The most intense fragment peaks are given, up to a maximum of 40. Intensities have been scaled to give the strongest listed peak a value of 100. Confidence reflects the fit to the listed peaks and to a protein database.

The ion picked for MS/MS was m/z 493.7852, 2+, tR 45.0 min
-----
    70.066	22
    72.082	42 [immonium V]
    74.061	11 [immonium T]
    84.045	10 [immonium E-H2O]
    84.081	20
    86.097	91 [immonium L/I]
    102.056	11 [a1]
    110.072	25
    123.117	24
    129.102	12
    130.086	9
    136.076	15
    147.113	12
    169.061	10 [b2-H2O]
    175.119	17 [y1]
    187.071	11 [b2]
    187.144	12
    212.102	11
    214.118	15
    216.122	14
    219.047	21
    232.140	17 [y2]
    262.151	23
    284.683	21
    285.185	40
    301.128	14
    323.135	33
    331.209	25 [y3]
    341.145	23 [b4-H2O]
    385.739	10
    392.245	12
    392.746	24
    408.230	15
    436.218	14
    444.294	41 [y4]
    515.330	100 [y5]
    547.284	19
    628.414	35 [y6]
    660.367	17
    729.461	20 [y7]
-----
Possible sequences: {"EGATLALVGR": "secure, 99%"}
Mods: none
Chemical formula: C42H75N13O14
Calculated monoisotopic mass: 985.5556 Da
Precursor mass error: +0.2 ppm
Cleavages seen: 8 of 9
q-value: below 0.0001
Order not shown by the fragments: E1-G2

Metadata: The sample was obtained from Drosophila melanogaster. Experimental condition: material: flight muscle. Protease: trypsin. The spectra come from Q Exactive HF, and fragmentation was by HCD.